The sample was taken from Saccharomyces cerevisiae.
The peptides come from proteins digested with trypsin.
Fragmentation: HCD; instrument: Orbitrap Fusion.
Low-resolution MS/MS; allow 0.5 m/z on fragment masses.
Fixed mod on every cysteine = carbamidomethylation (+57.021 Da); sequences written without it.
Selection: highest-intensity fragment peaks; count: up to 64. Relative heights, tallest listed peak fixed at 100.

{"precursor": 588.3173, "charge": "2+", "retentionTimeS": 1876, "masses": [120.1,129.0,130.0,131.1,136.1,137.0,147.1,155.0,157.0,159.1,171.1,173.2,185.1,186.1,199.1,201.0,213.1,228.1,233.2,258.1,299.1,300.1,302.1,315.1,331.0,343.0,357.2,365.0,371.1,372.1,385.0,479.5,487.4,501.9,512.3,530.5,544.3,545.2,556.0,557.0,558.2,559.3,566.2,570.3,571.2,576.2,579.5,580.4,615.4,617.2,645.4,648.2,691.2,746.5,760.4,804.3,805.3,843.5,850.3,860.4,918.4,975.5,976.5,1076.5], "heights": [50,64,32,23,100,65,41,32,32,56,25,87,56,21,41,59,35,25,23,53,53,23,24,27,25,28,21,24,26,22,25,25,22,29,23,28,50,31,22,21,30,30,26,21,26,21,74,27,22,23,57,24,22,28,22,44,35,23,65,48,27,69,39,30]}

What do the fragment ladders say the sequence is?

Given a precursor m/z of 588.3173 and a charge of 2+, the neutral mass equals 1174.620 Da.

The y ladder begins at 19.018 (water plus a proton) and is read from the C-terminus:
y1 147.1: +128.1 = K/Q
y 487.4: +340.3 = unidentified residues
y 544.3: +56.9 = G
y 645.4: +101.1 = T
y 746.5: +101.1 = T
y 860.4: +113.9 = N
y 975.5: +115.1 = D
y 1076.5: +101.0 = T
Delta (MH+ - last y): 99.1 = V

Partial sequence: VTDNTTG(340.3 Da)(K/Q).

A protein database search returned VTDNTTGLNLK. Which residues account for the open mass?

- LNL: calculated 340.211, observed 340.3
The whole peptide comes to 1174.619 Da, against 1174.620 measured.

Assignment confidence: 99%
Annotation: 147.1 y1+ | 487.4 y4+ | 544.3 y5+ | 645.4 y6+ | 746.5 y7+ | 860.4 y8+ | 975.5 y9+ | 1076.5 y10+ | 201.0 b2+ | 129.0 y1-H2O+ | 357.2 y3-NH3+ | 173.2 a2+ | 579.5 prec-H2O++ | 976.5 y9+ 13C